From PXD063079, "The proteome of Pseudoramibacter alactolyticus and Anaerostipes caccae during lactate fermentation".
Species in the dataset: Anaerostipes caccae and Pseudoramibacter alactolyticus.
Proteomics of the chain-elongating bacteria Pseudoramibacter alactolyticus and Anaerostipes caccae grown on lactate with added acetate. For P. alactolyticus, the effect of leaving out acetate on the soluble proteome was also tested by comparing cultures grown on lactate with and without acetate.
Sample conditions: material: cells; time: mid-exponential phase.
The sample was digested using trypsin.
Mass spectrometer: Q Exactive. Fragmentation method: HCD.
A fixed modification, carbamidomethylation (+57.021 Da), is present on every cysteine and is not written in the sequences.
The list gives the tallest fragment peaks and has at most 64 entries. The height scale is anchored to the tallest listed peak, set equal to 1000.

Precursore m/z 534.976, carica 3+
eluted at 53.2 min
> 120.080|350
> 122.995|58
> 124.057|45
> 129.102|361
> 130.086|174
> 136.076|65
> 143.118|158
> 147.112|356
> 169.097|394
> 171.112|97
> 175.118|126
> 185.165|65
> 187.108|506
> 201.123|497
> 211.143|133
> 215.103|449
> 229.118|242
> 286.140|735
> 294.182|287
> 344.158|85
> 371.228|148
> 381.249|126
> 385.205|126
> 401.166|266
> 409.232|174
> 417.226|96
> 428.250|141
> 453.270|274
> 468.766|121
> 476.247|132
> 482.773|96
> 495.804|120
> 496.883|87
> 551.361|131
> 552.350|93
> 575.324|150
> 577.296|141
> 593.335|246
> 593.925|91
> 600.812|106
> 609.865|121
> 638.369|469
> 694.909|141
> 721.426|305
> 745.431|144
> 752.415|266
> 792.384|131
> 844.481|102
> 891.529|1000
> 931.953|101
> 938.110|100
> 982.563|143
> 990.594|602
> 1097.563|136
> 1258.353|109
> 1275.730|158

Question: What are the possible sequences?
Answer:
1) VDIGDIVGIKGELFK [confident, 99%]

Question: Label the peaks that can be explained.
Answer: 147.112 [y1], 294.182 [y2], 593.335 [y5], 721.426 [y6], 891.529 [y8], 990.594 [y9], 495.804 [y9^2], 552.350 [y10^2], 609.865 [y11^2], 1275.730 [y12], 638.369 [y12^2], 694.909 [y13^2], 752.415 [y14^2], 215.103 [b2], 385.205 [b4], 129.102 [y1-18], 130.086 [y1-17], 575.324 [y5-18], 187.108 [a2], 143.118 [int(IG-28)], 171.112 [int(IG)], 201.123 [int(DI-28)], 229.118 [int(DI)], 286.140 [int(DIG)], 401.166 [int(DIGD)], 428.250 [int(IKGE)], 120.080 [immonium F]

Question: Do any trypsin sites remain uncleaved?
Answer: 1: after K10.

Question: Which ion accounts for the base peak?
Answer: m/z 891.529 is assigned as y8, that is, the last 8 residues (GIKGELFK), charge 1+.

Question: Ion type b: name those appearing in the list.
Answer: b2 and b4.